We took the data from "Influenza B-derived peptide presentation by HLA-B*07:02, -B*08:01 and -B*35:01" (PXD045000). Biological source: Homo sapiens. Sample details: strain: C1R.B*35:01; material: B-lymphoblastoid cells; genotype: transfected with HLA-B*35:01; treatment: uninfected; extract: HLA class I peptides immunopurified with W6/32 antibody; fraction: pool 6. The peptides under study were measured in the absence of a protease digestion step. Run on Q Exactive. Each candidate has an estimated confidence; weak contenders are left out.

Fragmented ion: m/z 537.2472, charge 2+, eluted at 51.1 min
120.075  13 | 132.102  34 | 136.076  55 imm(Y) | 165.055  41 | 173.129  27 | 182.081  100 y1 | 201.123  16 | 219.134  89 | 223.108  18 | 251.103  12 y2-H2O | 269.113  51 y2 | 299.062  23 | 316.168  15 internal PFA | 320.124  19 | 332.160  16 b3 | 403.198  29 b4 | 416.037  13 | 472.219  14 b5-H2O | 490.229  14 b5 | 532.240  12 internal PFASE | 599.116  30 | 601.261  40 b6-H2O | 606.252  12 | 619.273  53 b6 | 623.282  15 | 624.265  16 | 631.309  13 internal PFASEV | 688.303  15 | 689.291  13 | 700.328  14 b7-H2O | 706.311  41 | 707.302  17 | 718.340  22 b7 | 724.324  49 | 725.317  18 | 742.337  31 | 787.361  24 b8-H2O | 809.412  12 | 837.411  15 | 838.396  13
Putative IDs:
  SPFASEVSSY [0.99]
Theoretical neutral mass: 1072.4713 Da
Error: +7.9 ppm
Intensity explained: 45%
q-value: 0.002
Species: Homo sapiens
Measured neutral mass: 1072.480 Da
Residues whose order the peaks leave open: S1-F3